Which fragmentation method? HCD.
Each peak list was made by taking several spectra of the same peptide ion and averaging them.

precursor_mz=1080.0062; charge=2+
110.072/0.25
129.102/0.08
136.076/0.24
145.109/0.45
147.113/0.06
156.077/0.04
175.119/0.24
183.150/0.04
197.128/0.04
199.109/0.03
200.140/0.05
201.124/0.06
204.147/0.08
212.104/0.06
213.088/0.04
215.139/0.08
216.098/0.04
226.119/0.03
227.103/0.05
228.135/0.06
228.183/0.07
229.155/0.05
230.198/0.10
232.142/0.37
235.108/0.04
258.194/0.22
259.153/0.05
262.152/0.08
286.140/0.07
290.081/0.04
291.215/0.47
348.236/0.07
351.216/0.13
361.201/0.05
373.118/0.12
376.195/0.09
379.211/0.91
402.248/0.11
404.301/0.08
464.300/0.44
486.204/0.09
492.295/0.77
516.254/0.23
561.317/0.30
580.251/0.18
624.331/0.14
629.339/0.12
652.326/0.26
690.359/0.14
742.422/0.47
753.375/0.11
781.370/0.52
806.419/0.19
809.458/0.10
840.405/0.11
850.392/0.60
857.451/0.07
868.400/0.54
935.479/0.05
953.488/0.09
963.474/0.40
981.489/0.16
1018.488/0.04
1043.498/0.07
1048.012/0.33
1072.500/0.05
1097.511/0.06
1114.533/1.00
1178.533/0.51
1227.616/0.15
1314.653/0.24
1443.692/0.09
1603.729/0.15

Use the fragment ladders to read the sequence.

Precursor at m/z 1080.0062 and 2+, hence neutral mass 2157.998 Da.

From the C-terminus, the y series, with water plus one proton (19.018) as its origin:
y1 175.119: +156.101 = R
y2 262.152: +87.033 = S
y3 376.195: +114.043 = N
y5 580.251: +204.056 = a gap that may be C + T, or G + M(+15.99) (this step gives no order)
y7 806.419: +226.168 = a gap consistent with L/I + L/I
y ion 1178.533: +372.114 = a gap (residues unknown)
MH+ exceeds the last y ion by 980.47, corresponding to a gap (residues unknown)

Stepping through the b ions from the N-terminus, beginning from a proton (1.007):
b1 232.142: +231.135 = S with the terminal +144.10
b2 379.211: +147.069 = F
b3 492.295: +113.084 = L/I
b ion 652.326: +160.031 = a gap that may be C + G (this step gives no order)
b ion 781.370: +129.044 = E
b ion 868.400: +87.030 = S
b ion 981.489: +113.089 = L/I

What the steps support is (itraq4)-SFL[gap 160.031]ESL[gap 372.114][gap 226.168][gap 204.056]NSR; they leave the rest open. L is written for L/I.

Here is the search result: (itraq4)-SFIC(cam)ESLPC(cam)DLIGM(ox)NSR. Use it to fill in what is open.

The gap of 160.031 is C(cam), calculated 160.031.
The gap of 372.114 is PC(cam)D, calculated 372.110.
The gap of 226.168 is LI, calculated 226.168.
The gap of 204.056 is GM(ox), calculated 204.057.
Calculated mass 2157.998 Da; observed 2157.998 Da.

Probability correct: 99%
Peak identities: y1 175.119 | y2 262.152 | y3 376.195 | y5 580.251 | y7 806.419 | y10 1178.533 | b1 232.142 | b2 379.211 | b3 492.295 | b4 652.326 | b5 781.370 | b6 868.400 | b7 981.489 | y5-64 516.254 | y6-64 629.339 | y7-64 742.422 | y8-64 857.451 | y10-64 1114.533 | y11-64 1227.616 | y12-64 1314.653 | y13-64 1443.692 | y14-64 1603.729 | b2-18 361.201 | b6-18 850.392 | b7-18 963.474 | a1 204.147 | a2 351.216 | a3 464.300 | a4 624.331 | a5 753.375 | a6 840.405 | a7 953.488 | parent-64^2+ 1048.012 | internal SL 201.124 | internal C(cam)E 290.081 | internal PC(cam)D 373.118 | internal LPC(cam)D 486.204 | cleaved tag 145.109